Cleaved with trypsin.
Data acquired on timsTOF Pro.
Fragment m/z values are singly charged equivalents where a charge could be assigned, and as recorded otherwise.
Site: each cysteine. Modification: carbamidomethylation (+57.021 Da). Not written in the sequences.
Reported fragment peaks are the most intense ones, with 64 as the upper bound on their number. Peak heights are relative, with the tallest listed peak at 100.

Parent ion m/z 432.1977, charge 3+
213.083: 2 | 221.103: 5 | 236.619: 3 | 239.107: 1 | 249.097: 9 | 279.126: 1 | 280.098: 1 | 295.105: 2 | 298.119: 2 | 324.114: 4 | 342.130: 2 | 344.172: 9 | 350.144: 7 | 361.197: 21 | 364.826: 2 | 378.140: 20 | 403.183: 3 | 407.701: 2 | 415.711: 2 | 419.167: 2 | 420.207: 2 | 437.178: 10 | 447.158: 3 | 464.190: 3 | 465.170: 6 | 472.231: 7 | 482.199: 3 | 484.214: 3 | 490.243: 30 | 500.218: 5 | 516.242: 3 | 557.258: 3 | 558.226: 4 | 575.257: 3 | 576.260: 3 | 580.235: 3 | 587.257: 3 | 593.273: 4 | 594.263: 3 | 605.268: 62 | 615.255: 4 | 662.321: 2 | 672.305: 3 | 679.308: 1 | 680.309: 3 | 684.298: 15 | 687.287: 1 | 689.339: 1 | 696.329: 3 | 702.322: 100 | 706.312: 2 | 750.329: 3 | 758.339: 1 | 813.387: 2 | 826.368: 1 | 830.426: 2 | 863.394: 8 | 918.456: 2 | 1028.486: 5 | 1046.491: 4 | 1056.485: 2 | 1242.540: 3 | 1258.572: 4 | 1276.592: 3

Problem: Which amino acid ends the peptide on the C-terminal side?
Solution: Arginine (R).

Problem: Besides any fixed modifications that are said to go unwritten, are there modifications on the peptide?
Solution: Yes, it is modified: cyclisation to pyroglutamate on the N-terminus.

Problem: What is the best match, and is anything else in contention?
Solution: [Gln->pyro-Glu]-QHESKPDEWR
Match probability: 0.99

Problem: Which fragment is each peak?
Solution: 361.197 y2, 490.243 y3, 605.268 y4, 702.322 y5, 830.426 y6, 415.711 y6++, 1046.491 y8, 249.097 b2, 378.140 b3, 465.170 b4, 593.273 b5, 403.183 b7++, 344.172 y2-NH3, 472.231 y3-H2O, 236.619 y3-H2O++, 587.257 y4-H2O, 684.298 y5-H2O, 813.387 y6-NH3, 1028.486 y8-H2O, 447.158 b4-H2O, 575.257 b5-H2O, 672.305 b6-H2O, 221.103 a2, 350.144 a3, 437.178 a4, 342.130 PDE internal

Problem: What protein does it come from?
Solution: Isoform 4 of Sorbin and SH3 domain-containing protein 1 (SORBS1, Q9BX66-4), residues 63 to 72 (not unique: other genes encoding it, 2).

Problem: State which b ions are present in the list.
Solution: b2, b3, b4, b5 and b7.

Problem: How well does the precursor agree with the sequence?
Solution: theoretical_mz=432.1985; error=-2.0 ppm.

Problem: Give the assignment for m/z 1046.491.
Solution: It is y8 at m/z 1046.491: the last 8 residues (ESKPDEWR), charge 1+.